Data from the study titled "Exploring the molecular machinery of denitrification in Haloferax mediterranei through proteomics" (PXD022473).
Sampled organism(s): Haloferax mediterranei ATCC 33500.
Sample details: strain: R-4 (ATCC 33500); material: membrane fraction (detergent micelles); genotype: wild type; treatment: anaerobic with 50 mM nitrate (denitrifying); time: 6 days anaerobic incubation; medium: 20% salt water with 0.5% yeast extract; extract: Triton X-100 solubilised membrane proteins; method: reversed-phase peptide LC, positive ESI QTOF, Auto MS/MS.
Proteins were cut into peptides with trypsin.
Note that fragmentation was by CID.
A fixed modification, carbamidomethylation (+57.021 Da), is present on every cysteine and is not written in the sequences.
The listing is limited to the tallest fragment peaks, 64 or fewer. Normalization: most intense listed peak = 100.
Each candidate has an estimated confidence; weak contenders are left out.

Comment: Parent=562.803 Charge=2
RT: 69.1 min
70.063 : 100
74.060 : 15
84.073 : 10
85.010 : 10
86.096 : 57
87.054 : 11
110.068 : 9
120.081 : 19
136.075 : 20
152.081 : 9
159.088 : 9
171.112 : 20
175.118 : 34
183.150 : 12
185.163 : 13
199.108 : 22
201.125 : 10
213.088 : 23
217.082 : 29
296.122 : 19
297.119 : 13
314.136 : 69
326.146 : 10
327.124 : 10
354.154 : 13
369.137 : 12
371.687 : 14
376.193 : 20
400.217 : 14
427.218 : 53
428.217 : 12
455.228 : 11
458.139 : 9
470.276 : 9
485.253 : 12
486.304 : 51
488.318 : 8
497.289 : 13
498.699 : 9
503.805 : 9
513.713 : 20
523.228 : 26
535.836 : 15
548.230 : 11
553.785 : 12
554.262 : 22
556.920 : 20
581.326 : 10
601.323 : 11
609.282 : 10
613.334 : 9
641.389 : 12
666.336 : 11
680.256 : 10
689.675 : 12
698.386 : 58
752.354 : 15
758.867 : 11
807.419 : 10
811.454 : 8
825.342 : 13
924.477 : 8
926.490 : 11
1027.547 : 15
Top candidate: PTDIPDPITR 0.99
Cleavages seen: 7 of 9
Protein match: Copper-containing nitrite reductase (aniA, I3R6L2)
Observed mass: 1123.591 Da
Peptide ends: one end was not made by the enzyme
Assignments: 70.063 Imm-P | 314.136 b3 | 698.386 y6 | 86.096 Imm-L/I | 427.218 b4 | 486.304 y4 | 175.118 y1 | 217.082 internal TD | 213.088 internal PD | 199.108 b2 | 171.112 a2 | 296.122 b3-H2O | 1027.547 y9 | 74.060 Imm-T | 553.785 parent-H2O^2+ | 926.490 y8 | 601.323 y5 | 811.454 y7